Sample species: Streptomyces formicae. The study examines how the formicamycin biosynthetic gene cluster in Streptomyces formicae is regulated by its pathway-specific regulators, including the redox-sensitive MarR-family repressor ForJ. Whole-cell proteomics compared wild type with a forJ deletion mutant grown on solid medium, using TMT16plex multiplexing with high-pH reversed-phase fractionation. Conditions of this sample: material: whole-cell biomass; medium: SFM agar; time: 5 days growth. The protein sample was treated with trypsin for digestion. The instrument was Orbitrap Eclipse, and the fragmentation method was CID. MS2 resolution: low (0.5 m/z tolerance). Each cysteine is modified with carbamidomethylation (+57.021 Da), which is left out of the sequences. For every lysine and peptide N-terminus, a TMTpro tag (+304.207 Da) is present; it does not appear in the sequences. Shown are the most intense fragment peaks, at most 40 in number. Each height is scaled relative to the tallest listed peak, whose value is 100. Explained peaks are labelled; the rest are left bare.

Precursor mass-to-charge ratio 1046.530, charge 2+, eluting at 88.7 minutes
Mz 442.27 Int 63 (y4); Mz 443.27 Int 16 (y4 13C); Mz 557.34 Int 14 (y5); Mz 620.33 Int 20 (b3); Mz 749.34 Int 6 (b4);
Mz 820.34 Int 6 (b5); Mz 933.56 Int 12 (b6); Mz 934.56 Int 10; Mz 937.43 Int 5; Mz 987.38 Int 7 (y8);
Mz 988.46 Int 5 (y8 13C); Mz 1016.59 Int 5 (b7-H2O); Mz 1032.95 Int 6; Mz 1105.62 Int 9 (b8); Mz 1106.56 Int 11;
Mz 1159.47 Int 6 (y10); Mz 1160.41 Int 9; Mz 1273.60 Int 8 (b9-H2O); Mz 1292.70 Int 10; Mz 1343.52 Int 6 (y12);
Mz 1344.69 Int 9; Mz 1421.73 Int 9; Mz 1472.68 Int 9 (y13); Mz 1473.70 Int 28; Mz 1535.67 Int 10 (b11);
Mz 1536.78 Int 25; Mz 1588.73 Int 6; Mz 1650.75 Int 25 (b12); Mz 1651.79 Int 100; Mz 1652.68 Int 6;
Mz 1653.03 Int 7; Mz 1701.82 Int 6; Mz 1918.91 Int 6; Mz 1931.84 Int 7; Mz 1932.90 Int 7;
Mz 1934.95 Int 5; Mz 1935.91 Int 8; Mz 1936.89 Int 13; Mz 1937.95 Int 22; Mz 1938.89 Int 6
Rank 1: SIDEALTAWEDDPAVR
Certainty: good, 90%
Modifications: only the fixed ones | Chemical formula: C85[13C]7H143N21[15N]2O32 | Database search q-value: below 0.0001 | From protein: 3-hydroxyisobutyryl-CoA hydrolase (KY5_7616, A0A291QMC7) | Protein positions: 40-55 | Protein's organism: Streptomyces formicae | Observed mass: 2091.045 Da